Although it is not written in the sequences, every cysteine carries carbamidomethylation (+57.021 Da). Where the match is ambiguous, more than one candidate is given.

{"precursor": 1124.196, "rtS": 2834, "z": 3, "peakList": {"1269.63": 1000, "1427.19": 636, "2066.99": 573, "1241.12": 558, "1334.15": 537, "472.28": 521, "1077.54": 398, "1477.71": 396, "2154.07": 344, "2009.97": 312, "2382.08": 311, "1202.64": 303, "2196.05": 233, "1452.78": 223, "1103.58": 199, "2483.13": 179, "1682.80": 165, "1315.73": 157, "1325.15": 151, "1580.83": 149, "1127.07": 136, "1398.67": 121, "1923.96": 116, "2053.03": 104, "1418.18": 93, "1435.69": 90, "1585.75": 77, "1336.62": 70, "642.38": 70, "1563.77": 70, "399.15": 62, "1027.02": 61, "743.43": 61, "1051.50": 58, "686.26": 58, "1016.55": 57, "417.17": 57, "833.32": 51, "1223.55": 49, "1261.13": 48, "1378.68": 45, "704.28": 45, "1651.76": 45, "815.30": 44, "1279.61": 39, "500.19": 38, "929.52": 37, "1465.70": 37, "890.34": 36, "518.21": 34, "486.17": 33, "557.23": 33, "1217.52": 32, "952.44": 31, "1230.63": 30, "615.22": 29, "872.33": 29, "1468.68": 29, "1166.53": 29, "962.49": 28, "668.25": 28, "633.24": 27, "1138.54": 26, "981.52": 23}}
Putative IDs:
#1 AESETGEEGPMVTES[Formyl]DIQHIVSSWTGIPVEK [85%]
PTMs: formylation on S15 | Molecular formula: C144H224N36O55S | Monoisotopic mass: 3369.5558 Da | Intensity explained: 70% | Taxon: Arabidopsis thaliana | Order taken from the database: A1-E2, S3-E4, P10-M11, S15-Q18, G26-I27, P28-K31
Ions assigned:
- 399.15: b4-H2O
- 417.17: b4
- 472.28: y4
- 518.21: b5
- 557.23: b6-H2O
- 642.38: y6
- 686.26: b7-H2O
- 704.28: b7
- 743.43: y7
- 815.30: b8-H2O
- 833.32: b8
- 872.33: b9-H2O
- 890.34: b9
- 929.52: y8
- 962.49: y17²⁺
- 1016.55: y9
- 1027.02: y18²⁺
- 1077.54: y19²⁺
- 1103.58: y10
- 1127.07: y20²⁺
- 1202.64: y11
- 1241.12: y22²⁺
- 1261.13: y23-NH3²⁺
- 1269.63: y23²⁺
- 1315.73: y12
- 1325.15: y24-H2O²⁺
- 1334.15: y24²⁺
- 1398.67: y25²⁺
- 1418.18: y26-H2O²⁺
- 1427.19: y26²⁺
- 1452.78: y13
- 1477.71: y27²⁺
- 1585.75: y29²⁺
- 2053.03: y18
- 2154.07: y19

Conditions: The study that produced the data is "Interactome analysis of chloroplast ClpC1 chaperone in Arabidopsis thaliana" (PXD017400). The sample was taken from Arabidopsis thaliana. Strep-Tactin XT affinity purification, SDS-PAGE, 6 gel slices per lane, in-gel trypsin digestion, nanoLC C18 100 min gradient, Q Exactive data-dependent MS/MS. Peptides were generated by digestion with trypsin. Recorded on Q Exactive.